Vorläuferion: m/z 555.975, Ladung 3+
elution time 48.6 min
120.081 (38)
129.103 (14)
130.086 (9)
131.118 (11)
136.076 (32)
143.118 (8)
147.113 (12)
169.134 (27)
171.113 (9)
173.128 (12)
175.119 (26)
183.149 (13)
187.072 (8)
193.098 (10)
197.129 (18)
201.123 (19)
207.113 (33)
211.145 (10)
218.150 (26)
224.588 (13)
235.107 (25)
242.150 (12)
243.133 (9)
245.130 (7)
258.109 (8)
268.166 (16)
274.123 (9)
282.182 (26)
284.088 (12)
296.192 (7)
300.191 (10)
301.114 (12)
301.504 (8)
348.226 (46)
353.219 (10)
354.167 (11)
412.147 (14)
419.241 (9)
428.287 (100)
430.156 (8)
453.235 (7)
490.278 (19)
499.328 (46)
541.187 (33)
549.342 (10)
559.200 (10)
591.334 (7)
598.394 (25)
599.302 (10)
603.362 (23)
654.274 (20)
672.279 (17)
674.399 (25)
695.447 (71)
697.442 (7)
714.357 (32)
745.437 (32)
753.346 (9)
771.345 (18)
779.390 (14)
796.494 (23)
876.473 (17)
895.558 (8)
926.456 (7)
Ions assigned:
147.113	y1 +K
218.150	y2 +A
428.287	y4 +PL
499.328	y5 +A
598.394	y6 +V
695.447	y7 +P
348.226	y7++
796.494	y8 +T
895.558	y9 +V
187.072	b2 +EG
430.156	b4 +DQ
559.200	b5 +E
672.279	b6 +L
771.345	b7 +V
129.103	y1-H2O
130.086	y1-NH3
201.123	y2-NH3
674.399	y13-NH3++
284.088	b3-H2O
412.147	b4-H2O
541.187	b5-H2O
654.274	b6-H2O
753.346	b7-H2O
143.118	VA-CO internal
169.134	PV-CO internal
171.113	VA internal
183.149	PL-CO internal
197.129	PV internal
211.145	PL internal
243.133	EL internal
258.109	QE internal
268.166	PVA internal
282.182	APL internal
300.191	VVT internal
301.114	GDQ internal
353.219	APLA internal
549.342	PVAPLA internal
ID: EGDQELVVTPVAPLAK
Match confidence: 99%
PTMs: none; Chemical formula: C74H124N18O25; Matched intensity: 63%; Observed mass: 1664.903 Da; Order not shown by the fragments: E1-G2, D3-Q4, P13-L14

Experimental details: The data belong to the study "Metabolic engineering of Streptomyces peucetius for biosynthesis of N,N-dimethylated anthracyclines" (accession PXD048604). Species: Streptomyces peucetius subsp. caesius. Proteins were proteolysed with trypsin. Instrument = Q Exactive HF; fragmentation = HCD.